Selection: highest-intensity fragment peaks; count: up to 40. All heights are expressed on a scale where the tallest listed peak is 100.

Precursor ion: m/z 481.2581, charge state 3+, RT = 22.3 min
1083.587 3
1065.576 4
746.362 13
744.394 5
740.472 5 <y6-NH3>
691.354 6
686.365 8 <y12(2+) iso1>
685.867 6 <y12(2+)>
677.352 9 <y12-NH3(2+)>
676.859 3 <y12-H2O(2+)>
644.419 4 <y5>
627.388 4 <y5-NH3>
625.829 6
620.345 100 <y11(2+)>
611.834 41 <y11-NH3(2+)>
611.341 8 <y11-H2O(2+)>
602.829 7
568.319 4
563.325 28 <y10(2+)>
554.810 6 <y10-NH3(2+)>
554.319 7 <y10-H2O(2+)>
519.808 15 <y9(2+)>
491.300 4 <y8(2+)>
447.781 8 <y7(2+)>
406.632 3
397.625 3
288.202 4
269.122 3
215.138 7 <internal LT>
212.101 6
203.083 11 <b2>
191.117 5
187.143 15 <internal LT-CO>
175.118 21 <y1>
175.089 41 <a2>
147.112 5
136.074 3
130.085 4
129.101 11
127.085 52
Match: AMNSGSHLTVLRR, probability 0.99
PTMs: none
Molecular formula: C59H104N22O18S
Mass error: -6.6 ppm
Matched intensity: 70%
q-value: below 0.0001
From protein: tRNA pseudouridine synthase B (truB, Q9RB36)
Location: 195-207
Protein's organism: Flavobacterium johnsoniae

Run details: Derived from Flavobacterium johnsoniae UW101. Experimental condition: strain: UW101; material: soluble fraction; extract: SDS-PAGE gel bands, trypsin digest. The peptides come from proteins digested with trypsin. Data acquired on Orbitrap Fusion Lumos.